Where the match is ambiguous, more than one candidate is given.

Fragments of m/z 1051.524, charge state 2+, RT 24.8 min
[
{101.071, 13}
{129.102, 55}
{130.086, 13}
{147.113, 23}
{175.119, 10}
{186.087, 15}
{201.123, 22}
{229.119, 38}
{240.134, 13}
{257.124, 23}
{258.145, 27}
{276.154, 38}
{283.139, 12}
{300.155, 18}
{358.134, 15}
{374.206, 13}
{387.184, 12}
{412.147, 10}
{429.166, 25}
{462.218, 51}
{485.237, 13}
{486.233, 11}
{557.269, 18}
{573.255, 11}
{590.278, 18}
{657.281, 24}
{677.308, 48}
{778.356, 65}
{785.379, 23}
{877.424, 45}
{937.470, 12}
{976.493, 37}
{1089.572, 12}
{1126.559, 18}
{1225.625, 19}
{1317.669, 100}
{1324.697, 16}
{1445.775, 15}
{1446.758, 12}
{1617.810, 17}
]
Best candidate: VEAGQGDKPMIVVTSQGEEK
How sure: secure, 99%
Other possibilities: nothing close
Calculated mass: 2101.0361 Da; Explained intensity: 87%; Bond coverage: 14 of 19; Precursor neutral mass: 2101.033 Da; Order not fixed by the main ion series: V1-E2, G4-Q5, G6-D7, P9-M10, G17-E18
Peak identities:
[
{101.071, 13} "imm(Q)"
{129.102, 55} "y(1)-H2O"
{130.086, 13} "y(1)-NH3"
{147.113, 23} "y(1)"
{175.119, 10} "unassigned"
{186.087, 15} "internal GQ"
{201.123, 22} "a(2)"
{229.119, 38} "b(2)"
{240.134, 13} "unassigned"
{257.124, 23} "internal AGQ"
{258.145, 27} "y(2)-H2O"
{276.154, 38} "y(2)"
{283.139, 12} "unassigned"
{300.155, 18} "b(3)"
{358.134, 15} "internal GQGD"
{374.206, 13} "unassigned"
{387.184, 12} "y(3)-H2O"
{412.147, 10} "unassigned"
{429.166, 25} "unassigned"
{462.218, 51} "y(4)"
{485.237, 13} "b(5)"
{486.233, 11} "unassigned"
{557.269, 18} "unassigned"
{573.255, 11} "y(5)-NH3"
{590.278, 18} "y(5)"
{657.281, 24} "b(7)"
{677.308, 48} "y(6)"
{778.356, 65} "y(7)"
{785.379, 23} "b(8)"
{877.424, 45} "y(8)"
{937.470, 12} "y(18)(2+)"
{976.493, 37} "y(9)"
{1089.572, 12} "y(10)"
{1126.559, 18} "b(11)"
{1225.625, 19} "b(12)"
{1317.669, 100} "y(12)"
{1324.697, 16} "b(13)"
{1445.775, 15} "y(13)"
{1446.758, 12} "unassigned"
{1617.810, 17} "y(15)"
]

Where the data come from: Source organism: Prorocentrum donghaiense. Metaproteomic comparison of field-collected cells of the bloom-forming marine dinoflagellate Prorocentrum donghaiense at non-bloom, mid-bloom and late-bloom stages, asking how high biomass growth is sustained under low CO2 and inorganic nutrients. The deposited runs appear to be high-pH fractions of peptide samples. Sample conditions: material: cells (field phytoplankton); setting: coastal sea, dinoflagellate bloom area; extract: tryptic peptides, high-pH reversed-phase fraction. Digestion: trypsin. Peptides were fragmented with HCD and the spectra were recorded on Q Exactive HF.